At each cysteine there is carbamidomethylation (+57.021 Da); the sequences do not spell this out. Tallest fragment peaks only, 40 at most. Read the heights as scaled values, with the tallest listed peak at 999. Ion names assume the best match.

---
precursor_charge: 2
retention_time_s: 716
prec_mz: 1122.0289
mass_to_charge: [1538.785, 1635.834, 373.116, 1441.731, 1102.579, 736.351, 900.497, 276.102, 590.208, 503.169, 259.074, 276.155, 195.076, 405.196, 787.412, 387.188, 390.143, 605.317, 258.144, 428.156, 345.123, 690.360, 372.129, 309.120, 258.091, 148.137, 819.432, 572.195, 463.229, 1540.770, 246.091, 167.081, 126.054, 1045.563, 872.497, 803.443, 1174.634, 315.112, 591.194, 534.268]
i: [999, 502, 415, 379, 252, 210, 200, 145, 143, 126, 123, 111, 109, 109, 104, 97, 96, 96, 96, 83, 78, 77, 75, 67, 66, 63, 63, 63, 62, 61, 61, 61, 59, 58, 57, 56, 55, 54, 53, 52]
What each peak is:
ion	m/z
y2+ +EK	276.155
y3+ +E	405.196
y5+ +SI	605.317
y6+ +M	736.351
y9+ +PVI	1045.563
y10+ +G	1102.579
y14+	1441.731
y15+ +P	1538.785
y16+ +P	1635.834
b2+ +QM(+15.99)	276.102
b3+ +N	390.143
y2-H2O+	258.144
y3-H2O+	387.188
b2-H2O+	258.091
b2-NH3+	259.074
b3-H2O+	372.129
b3-NH3+	373.116
b4-H2O+	503.169
b5-H2O+	590.208
b5-NH3+	591.194
NM internal	246.091
PPPGN internal	463.229
PPPGNA internal	534.268
Proposed peptide: QM(+15.99)NMSPPPGNAGPVIMSIEEK
Assignment confidence: 0.99
Other candidates: -
Chemical formula: C94H155N25O32S3
Precursor mass error: +0.0 ppm
Order not fixed by the main ion series: Q1-M2, M4-S5, P8-A11, P13-I15, S17-I18, E20-K21

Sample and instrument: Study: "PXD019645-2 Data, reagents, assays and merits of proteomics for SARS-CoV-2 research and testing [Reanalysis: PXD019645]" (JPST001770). Enzymatic digestion was performed using trypsin. Measured on Orbitrap Fusion Lumos.